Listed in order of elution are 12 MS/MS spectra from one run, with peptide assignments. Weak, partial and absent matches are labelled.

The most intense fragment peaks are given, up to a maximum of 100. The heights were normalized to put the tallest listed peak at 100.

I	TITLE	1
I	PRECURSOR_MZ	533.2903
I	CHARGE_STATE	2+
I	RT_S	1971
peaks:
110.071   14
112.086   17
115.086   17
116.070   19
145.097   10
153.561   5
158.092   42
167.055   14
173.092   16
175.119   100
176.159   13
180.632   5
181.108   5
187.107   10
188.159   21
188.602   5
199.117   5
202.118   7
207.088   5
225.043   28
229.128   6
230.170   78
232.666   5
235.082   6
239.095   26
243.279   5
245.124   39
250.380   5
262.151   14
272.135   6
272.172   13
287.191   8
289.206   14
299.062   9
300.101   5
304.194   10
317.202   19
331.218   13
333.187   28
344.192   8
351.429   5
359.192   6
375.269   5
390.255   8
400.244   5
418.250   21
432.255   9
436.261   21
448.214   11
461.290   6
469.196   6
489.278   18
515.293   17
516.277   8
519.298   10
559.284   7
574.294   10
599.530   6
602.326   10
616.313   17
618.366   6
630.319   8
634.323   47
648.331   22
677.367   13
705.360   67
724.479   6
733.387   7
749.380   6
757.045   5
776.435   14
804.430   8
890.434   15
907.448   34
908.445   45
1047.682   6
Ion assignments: 175.119 -> y1 +R; 262.151 -> y2 +S; 432.255 -> y4 +AV; 648.331 -> y6 +N(deam)T; 749.380 -> y7 +T; 317.202 -> b1 +(tmt)-S; 418.250 -> b2 +T; 634.323 -> b4 +N(deam)T; 705.360 -> b5 +A; 804.430 -> b6 +V; 158.092 -> y1-NH3; 245.124 -> y2-NH3; 344.192 -> y3-NH3; 515.293 -> y5-H2O; 516.277 -> y5-NH3; 630.319 -> y6-H2O; 616.313 -> b4-H2O; 289.206 -> a1; 390.255 -> a2; 677.367 -> a5; 776.435 -> a6; 145.097 -> internal-TA-CO; 173.092 -> internal-TA; 187.107 -> internal-VS; 359.192 -> internal-TAVS; 112.086 -> immonium R-NH3; 230.170 -> cleaved tag
Possible peptides:
1. (tmt)-STN(deam)TAVSR, high
Cleavages seen: 6 of 7
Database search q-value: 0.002
Observed mass: 1064.566 Da

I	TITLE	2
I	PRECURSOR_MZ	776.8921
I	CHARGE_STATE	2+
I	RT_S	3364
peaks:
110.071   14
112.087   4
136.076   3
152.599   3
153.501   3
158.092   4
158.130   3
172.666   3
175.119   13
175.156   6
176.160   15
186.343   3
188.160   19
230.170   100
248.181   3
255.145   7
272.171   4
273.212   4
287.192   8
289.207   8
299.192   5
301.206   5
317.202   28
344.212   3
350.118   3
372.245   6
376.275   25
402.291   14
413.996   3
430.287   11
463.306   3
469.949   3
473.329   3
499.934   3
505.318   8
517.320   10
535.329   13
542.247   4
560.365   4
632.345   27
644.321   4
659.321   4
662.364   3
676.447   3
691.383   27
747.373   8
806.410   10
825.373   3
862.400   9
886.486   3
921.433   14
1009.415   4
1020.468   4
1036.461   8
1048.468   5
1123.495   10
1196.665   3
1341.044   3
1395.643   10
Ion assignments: 376.275 -> y1 +K(tmt); 505.318 -> y2 +E; 691.383 -> y4 +GE; 806.410 -> y5 +D; 921.433 -> y6 +D; 1036.461 -> y7 +N(deam); 1123.495 -> y8 +S; 317.202 -> b1 +(tmt)-S; 430.287 -> b2 +I; 517.320 -> b3 +S; 632.345 -> b4 +N(deam); 747.373 -> b5 +D; 862.400 -> b6 +D; 1048.468 -> b8 +GE; 289.207 -> a1; 402.291 -> a2; 1020.468 -> a8; 230.170 -> cleaved tag
Possible peptides:
1. (tmt)-SISN(deam)DDGEEK(tmt), very high
Cleavages seen: 8 of 9
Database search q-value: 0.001
Observed mass: 1551.770 Da

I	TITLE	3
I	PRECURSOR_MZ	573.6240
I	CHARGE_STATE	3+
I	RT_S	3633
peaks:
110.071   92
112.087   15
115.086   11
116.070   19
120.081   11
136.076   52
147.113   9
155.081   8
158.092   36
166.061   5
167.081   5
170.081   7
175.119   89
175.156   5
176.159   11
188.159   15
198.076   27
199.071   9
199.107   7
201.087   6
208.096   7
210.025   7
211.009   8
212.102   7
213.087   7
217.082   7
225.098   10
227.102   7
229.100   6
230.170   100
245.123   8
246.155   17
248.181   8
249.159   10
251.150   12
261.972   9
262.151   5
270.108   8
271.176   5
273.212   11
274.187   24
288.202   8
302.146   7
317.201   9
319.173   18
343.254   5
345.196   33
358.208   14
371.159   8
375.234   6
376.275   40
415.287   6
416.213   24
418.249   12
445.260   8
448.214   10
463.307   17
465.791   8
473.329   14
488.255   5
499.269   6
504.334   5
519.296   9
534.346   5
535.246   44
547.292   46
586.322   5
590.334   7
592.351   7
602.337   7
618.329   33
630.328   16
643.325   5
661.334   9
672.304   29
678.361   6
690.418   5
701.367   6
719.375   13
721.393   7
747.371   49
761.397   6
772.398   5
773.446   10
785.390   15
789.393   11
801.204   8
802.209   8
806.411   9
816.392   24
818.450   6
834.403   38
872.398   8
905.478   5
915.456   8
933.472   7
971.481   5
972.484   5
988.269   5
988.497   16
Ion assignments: 175.119 -> y1 +R; 262.151 -> y2 +S; 319.173 -> y3 +G; 448.214 -> y4 +E; 535.246 -> y5 +S; 672.304 -> y6 +H; 785.390 -> y7 +L; 971.481 -> y9 +SV; 317.201 -> b1 +(tmt)-S; 418.249 -> b2 +T; 547.292 -> b3 +E; 618.329 -> b4 +A; 747.371 -> b5 +E; 834.403 -> b6 +S; 933.472 -> b7 +V; 158.092 -> y1-NH3; 245.123 -> y2-NH3; 302.146 -> y3-NH3; 816.392 -> b6-H2O; 915.456 -> b7-H2O; 519.296 -> a3; 590.334 -> a4; 719.375 -> a5; 806.411 -> a6; 905.478 -> a7; 110.071 -> immonium H; 112.087 -> immonium R-NH3; 230.170 -> cleaved tag; 972.484 -> y9 13C
Possible peptides:
1. (tmt)-STEAESVLHSEGSR at M+1, very high
Cleavages seen: 13 of 13
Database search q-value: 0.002
Observed mass: 1717.850 Da (M+1 peak)

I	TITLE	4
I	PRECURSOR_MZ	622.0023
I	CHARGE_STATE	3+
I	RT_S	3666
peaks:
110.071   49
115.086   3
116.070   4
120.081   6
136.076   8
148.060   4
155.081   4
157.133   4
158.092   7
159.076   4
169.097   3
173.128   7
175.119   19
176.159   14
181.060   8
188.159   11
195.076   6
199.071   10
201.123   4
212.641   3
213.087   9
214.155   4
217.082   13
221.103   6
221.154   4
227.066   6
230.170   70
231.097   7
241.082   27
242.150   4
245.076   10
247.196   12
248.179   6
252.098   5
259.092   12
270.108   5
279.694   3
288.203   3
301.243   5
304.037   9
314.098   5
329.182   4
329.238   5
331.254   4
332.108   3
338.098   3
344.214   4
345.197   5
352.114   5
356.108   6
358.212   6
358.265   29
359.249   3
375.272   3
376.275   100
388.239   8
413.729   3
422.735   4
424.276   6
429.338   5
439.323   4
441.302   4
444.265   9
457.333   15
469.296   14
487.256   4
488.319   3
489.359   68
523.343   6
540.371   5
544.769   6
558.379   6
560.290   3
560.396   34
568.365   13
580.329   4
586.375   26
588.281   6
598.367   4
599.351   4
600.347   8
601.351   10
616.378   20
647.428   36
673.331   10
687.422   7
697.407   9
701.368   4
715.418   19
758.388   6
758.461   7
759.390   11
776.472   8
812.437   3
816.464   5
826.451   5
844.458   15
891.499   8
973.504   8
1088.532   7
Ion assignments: 376.275 -> y1 +K(tmt); 489.359 -> y2 +L; 560.396 -> y3 +A; 647.428 -> y4 +S; 776.472 -> y5 +E; 891.499 -> y6 +D; 457.333 -> b2 +K(tmt)V; 586.375 -> b3 +E; 715.418 -> b4 +E; 358.212 -> b4^2+; 844.458 -> b5 +E; 422.735 -> b5^2+; 973.504 -> b6 +E; 487.256 -> b6^2+; 1088.532 -> b7 +D; 544.769 -> b7^2+; 358.265 -> y1-H2O; 359.249 -> y1-NH3; 758.461 -> y5-H2O; 439.323 -> b2-H2O; 568.365 -> b3-H2O; 697.407 -> b4-H2O; 826.451 -> b5-H2O; 413.729 -> b5-H2O^2+; 429.338 -> a2; 558.379 -> a3; 687.422 -> a4; 816.464 -> a5; 314.098 -> internal-DES-H2O; 332.108 -> internal-DES; 230.170 -> cleaved tag
Possible peptides:
1. K(tmt)VEEEEDESALK(tmt), moderate
2. (tmt)-KVEEEEDESALK(tmt), very low
Localization is not certain.
Observed mass: 1862.985 Da

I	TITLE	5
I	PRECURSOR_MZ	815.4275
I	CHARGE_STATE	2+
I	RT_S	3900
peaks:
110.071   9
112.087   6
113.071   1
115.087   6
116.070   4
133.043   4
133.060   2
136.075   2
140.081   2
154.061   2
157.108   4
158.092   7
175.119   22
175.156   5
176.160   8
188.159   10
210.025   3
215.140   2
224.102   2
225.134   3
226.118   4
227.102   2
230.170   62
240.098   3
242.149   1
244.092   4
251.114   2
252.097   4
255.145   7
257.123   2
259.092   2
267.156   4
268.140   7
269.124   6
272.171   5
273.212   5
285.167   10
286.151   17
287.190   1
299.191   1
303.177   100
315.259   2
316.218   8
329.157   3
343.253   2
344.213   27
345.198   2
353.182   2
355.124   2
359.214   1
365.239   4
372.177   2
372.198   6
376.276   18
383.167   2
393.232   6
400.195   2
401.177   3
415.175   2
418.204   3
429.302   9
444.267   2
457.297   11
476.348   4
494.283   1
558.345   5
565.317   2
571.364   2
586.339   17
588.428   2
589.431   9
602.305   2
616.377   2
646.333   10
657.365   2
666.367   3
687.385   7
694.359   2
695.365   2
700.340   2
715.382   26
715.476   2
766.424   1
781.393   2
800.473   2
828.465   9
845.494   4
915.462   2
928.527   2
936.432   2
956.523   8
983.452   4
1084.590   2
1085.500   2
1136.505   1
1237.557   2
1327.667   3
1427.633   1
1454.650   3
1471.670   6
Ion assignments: 175.119 -> y1 +R; 303.177 -> y2 +Q; 418.204 -> y3 +N(deam); 915.462 -> y7; 344.213 -> b1 +(tmt)-N; 457.297 -> b2 +I; 586.339 -> b3 +E; 715.382 -> b4 +E; 828.465 -> b5 +L; 956.523 -> b6 +Q; 1084.590 -> b7 +Q; 1327.667 -> b9 +QN(deam); 157.108 -> y1-H2O; 158.092 -> y1-NH3; 285.167 -> y2-H2O; 286.151 -> y2-NH3; 400.195 -> y3-H2O; 401.177 -> y3-NH3; 316.218 -> a1; 429.302 -> a2; 558.345 -> a3; 687.385 -> a4; 800.473 -> a5; 928.527 -> a6; 242.149 -> internal-LQ; 244.092 -> internal-QN(deam); 257.123 -> internal-QQ; 259.092 -> internal-EE; 372.177 -> internal-IEE; 112.087 -> immonium R-NH3; 230.170 -> cleaved tag
Possible peptides:
1. (tmt)-NIEELQQQN(deam)QR, high
Cleavages seen: 10 of 10
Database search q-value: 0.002
Observed mass: 1628.840 Da

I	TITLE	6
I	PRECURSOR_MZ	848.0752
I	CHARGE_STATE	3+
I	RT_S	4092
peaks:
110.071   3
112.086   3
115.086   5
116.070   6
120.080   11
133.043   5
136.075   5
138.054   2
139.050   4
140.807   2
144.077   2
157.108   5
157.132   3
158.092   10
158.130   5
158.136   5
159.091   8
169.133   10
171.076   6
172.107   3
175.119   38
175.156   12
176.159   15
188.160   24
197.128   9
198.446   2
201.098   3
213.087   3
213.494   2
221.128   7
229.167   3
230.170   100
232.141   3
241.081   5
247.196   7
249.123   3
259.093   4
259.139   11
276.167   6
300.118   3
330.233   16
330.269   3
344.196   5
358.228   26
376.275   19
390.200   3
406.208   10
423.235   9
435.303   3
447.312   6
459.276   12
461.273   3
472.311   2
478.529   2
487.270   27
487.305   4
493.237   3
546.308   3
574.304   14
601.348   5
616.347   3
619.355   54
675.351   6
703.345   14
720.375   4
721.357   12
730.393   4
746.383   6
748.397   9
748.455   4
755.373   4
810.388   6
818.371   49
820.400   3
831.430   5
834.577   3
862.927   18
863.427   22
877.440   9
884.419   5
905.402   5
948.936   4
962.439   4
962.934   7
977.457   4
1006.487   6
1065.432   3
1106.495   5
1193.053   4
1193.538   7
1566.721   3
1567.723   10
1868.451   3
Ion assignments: 175.119 -> y1 +R; 276.167 -> y2 +T; 423.235 -> y3 +F; 619.355 -> y5 +PV; 748.397 -> y6 +E; 877.440 -> y7 +E; 1006.487 -> y8 +E; 862.927 -> y12^2+; 358.228 -> b1 +(tmt)-Q; 487.270 -> b2 +E; 574.304 -> b3 +S; 703.345 -> b4 +E; 818.371 -> b5 +N(deam); 905.402 -> b6 +S; 1065.432 -> b7 +C(cam); 962.439 -> b12^2+; 157.108 -> y1-H2O; 158.092 -> y1-NH3; 259.139 -> y2-NH3; 406.208 -> y3-NH3; 601.348 -> y5-H2O; 730.393 -> y6-H2O; 330.233 -> a1; 459.276 -> a2; 546.308 -> a3; 675.351 -> a4; 169.133 -> internal-PV-CO; 197.128 -> internal-PV; 221.128 -> internal-FT-CO; 241.081 -> internal-EE-H2O; 249.123 -> internal-FT; 259.093 -> internal-EE; 344.196 -> internal-PVF; 472.311 -> internal-NK(tmt); 487.305 -> internal-K(tmt)E; 616.347 -> internal-K(tmt)EE; 112.086 -> immonium R-NH3; 120.080 -> immonium F; 133.043 -> immonium C(cam); 230.170 -> cleaved tag; 863.427 -> y12^2+ 13C; 962.934 -> b12^2+ 13C
Possible peptides:
1. (tmt)-QESEN(deam)SC(cam)NK(tmt)EEEPVFTR, very high
Cleavages seen: 14 of 16
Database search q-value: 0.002
Observed mass: 2541.204 Da

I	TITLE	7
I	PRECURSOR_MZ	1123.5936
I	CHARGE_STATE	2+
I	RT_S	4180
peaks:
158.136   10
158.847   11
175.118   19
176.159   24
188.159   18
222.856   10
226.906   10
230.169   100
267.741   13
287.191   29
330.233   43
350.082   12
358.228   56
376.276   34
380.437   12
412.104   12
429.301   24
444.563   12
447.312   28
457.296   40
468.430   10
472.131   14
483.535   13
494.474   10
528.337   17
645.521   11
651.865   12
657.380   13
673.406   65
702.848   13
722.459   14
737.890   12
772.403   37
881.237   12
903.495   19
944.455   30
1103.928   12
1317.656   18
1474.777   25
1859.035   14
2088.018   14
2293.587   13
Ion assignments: 376.276 -> y1 +K(tmt); 447.312 -> y2 +A; 673.406 -> y4 +PE; 903.495 -> y6 +TE; 287.191 -> b1 +(tmt)-G; 358.228 -> b2 +A; 457.296 -> b3 +V; 528.337 -> b4 +A; 657.380 -> b5 +E; 772.403 -> b6 +D; 944.455 -> b8 +GD; 330.233 -> a2; 429.301 -> a3; 230.169 -> cleaved tag
Possible peptides:
1. (tmt)-GAVAEDGDELRTEPEAK(tmt) at M+1, very high
Cleavages seen: 11 of 16
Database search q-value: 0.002
Observed mass: 2245.173 Da (M+1 peak)

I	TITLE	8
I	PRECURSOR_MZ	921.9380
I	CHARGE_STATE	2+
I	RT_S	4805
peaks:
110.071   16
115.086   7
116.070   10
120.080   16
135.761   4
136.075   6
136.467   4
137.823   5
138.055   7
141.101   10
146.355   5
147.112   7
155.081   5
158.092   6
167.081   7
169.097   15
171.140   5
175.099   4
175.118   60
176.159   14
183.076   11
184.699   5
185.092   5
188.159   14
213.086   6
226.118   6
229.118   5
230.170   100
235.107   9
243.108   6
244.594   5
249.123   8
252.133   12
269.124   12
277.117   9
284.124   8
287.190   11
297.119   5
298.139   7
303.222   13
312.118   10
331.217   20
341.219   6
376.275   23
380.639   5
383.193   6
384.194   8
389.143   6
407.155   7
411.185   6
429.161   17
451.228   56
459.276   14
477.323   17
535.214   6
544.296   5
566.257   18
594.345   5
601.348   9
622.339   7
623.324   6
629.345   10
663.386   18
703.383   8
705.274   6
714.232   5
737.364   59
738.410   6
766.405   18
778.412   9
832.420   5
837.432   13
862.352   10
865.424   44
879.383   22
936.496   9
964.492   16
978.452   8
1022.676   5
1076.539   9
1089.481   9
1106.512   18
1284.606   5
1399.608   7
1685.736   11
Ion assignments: 175.118 -> y1 +R; 451.228 -> y3 +FE; 566.257 -> y4 +D; 879.383 -> y7 +PSE; 978.452 -> y8 +V; 1106.512 -> y9 +Q; 331.217 -> b1 +(tmt)-T; 459.276 -> b2 +Q; 622.339 -> b3 +Y; 737.364 -> b4 +N(deam); 865.424 -> b5 +Q; 964.492 -> b6 +V; 158.092 -> y1-NH3; 862.352 -> y7-NH3; 1089.481 -> y9-NH3; 303.222 -> a1; 594.345 -> a3; 837.432 -> a5; 936.496 -> a6; 407.155 -> internal-QYN(deam); 429.161 -> internal-PSED; 535.214 -> internal-QYN(deam)Q; 705.274 -> internal-PSEDFE; 120.080 -> immonium F; 136.075 -> immonium Y; 230.170 -> cleaved tag
Possible peptides:
1. (tmt)-TQYN(deam)QVPSEDFER, very high
Cleavages seen: 9 of 12
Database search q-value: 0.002
Observed mass: 1841.861 Da

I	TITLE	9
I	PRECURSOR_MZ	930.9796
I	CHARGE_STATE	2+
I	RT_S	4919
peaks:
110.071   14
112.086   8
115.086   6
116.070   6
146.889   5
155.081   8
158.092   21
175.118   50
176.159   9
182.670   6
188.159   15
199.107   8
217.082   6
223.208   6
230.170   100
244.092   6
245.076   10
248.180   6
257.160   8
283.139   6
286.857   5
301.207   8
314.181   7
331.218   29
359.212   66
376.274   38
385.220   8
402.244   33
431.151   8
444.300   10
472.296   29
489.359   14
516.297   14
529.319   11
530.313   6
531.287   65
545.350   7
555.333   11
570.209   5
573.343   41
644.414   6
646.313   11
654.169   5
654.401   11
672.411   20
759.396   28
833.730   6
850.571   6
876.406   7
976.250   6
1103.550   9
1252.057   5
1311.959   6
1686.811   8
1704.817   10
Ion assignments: 175.118 -> y1 +R; 402.244 -> y4 +AGV; 531.287 -> y5 +E; 646.313 -> y6 +N(deam); 759.396 -> y7 +I; 359.212 -> b1 +(tmt)-E; 472.296 -> b2 +L; 573.343 -> b3 +T; 672.411 -> b4 +V; 158.092 -> y1-NH3; 257.160 -> y2-NH3; 314.181 -> y3-NH3; 385.220 -> y4-NH3; 555.333 -> b3-H2O; 654.401 -> b4-H2O; 331.218 -> a1; 444.300 -> a2; 545.350 -> a3; 644.414 -> a4; 217.082 -> internal-N(deam)E-CO; 245.076 -> internal-N(deam)E; 431.151 -> internal-SNND; 112.086 -> immonium R-NH3; 230.170 -> cleaved tag
Possible peptides:
1. (tmt)-ELTVSNNDIN(deam)EAGVR, very high
Cleavages seen: 9 of 14
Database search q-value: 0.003
Observed mass: 1859.945 Da

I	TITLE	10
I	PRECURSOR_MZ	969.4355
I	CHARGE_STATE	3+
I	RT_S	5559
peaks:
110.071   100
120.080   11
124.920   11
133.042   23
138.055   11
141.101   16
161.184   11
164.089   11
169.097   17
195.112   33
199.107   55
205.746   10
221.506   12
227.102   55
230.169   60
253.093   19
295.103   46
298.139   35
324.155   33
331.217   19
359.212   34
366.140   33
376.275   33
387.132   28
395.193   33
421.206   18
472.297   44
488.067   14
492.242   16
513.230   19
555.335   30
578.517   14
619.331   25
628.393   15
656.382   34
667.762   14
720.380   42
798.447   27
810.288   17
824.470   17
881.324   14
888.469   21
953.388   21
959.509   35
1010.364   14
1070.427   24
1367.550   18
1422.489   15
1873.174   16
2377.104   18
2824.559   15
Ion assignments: 513.230 -> y4; 1070.427 -> y9; 1367.550 -> y12 +PEA; 359.212 -> b1 +(tmt)-E; 472.297 -> b2 +L; 619.331 -> b3 +M(ox); 720.380 -> b4 +T; 888.469 -> b6 +PA; 959.509 -> b7 +A; 555.335 -> b3-CH4SO; 656.382 -> b4-CH4SO; 824.470 -> b6-CH4SO; 331.217 -> a1; 298.139 -> internal-PEA; 324.155 -> internal-PEP; 387.132 -> internal-C(cam)PE; 395.193 -> internal-PPEA; 421.206 -> internal-PEPP; 492.242 -> internal-PPPEA; 110.071 -> immonium H; 133.042 -> immonium C(cam); 230.169 -> cleaved tag
Possible peptides:
1. (tmt)-ELM(ox)TPAAC(cam)PEPPPEAPTEDDHDEL, high
Cleavages seen: 9 of 23
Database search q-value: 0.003
Observed mass: 2905.285 Da

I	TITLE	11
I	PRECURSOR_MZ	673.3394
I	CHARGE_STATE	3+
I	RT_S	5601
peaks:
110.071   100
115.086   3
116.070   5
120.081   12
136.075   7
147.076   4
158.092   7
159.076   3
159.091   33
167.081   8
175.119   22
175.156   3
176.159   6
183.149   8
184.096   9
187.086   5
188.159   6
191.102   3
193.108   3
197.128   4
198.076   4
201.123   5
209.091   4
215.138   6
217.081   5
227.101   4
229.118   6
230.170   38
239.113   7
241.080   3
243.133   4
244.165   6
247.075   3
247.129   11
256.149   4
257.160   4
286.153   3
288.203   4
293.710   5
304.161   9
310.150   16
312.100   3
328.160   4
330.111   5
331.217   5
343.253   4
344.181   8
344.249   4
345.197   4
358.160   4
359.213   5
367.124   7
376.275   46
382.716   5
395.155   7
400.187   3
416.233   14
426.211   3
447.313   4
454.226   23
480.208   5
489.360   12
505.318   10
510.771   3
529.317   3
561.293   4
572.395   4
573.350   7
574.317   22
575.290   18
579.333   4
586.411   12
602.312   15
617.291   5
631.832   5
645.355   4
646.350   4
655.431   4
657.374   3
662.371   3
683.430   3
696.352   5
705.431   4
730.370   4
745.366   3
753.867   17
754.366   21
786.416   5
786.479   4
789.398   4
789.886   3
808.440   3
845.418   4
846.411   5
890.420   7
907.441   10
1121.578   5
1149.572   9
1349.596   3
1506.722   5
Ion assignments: 191.102 -> y2 +TA; 328.160 -> y3 +H; 907.441 -> b5; 454.226 -> b5^2+; 510.771 -> b6^2+ +L; 1149.572 -> b7 +E; 575.290 -> b7^2+; 631.832 -> b8^2+ +L; 696.352 -> b9^2+ +E; 1506.722 -> b10 +D; 753.867 -> b10^2+; 310.150 -> y3-H2O; 426.211 -> y8-H2O^2+; 646.350 -> b3-NH3; 890.420 -> b5-NH3; 1121.578 -> a7; 358.160 -> internal-EDL; 110.071 -> immonium H; 136.075 -> immonium Y; 230.170 -> cleaved tag; 754.366 -> b10^2+ 13C
Possible peptides:
1. (tmt)-RYNEDLELEDAIHTA, very high
Cleavages seen: 8 of 14
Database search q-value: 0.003
Observed mass: 2016.996 Da

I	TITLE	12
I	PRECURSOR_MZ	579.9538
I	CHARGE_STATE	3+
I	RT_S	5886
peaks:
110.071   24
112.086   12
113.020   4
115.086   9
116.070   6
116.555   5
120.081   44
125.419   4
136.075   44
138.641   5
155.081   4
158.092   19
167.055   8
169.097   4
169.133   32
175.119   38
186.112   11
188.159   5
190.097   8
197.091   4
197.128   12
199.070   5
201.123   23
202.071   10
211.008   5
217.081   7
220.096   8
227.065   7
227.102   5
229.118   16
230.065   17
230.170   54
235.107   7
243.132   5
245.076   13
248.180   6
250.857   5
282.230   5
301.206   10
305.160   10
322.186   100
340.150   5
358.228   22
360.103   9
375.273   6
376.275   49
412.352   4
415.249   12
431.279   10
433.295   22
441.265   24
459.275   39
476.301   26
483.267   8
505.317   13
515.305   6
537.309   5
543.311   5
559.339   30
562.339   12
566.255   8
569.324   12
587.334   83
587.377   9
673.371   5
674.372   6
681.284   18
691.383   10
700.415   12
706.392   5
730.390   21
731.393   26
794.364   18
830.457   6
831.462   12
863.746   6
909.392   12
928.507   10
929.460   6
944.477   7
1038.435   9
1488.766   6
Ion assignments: 175.119 -> y1 +R; 322.186 -> y2 +F; 566.255 -> y4 +ED; 681.284 -> y5 +D; 794.364 -> y6 +I; 909.392 -> y7 +N(deam); 1038.435 -> y8 +E; 301.206 -> b1 +(tmt)-A; 358.228 -> b2 +G; 459.275 -> b3 +T; 587.334 -> b4 +Q; 700.415 -> b5 +I; 158.092 -> y1-NH3; 305.160 -> y2-NH3; 441.265 -> b3-H2O; 569.324 -> b4-H2O; 431.279 -> a3; 559.339 -> a4; 201.123 -> internal-N(deam)I-CO; 217.081 -> internal-EN(deam)-CO; 227.065 -> internal-EN(deam)-H2O; 229.118 -> internal-N(deam)I; 243.132 -> internal-IE; 245.076 -> internal-EN(deam); 360.103 -> internal-DED; 112.086 -> immonium R-NH3; 120.081 -> immonium F; 230.170 -> cleaved tag
Possible peptides:
1. (tmt)-AGTQIEN(deam)IDEDFR, very high
Cleavages seen: 11 of 12
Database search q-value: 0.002
Observed mass: 1736.840 Da

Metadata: Taxon: Homo sapiens. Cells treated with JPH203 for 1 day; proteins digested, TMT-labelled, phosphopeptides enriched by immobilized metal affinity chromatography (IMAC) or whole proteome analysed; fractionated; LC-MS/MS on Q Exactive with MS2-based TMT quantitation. The sample: strain: KKU-100; material: biliary tract cancer cells; extract: whole proteome. The digest was prepared with trypsin. Instrument used: Q Exactive.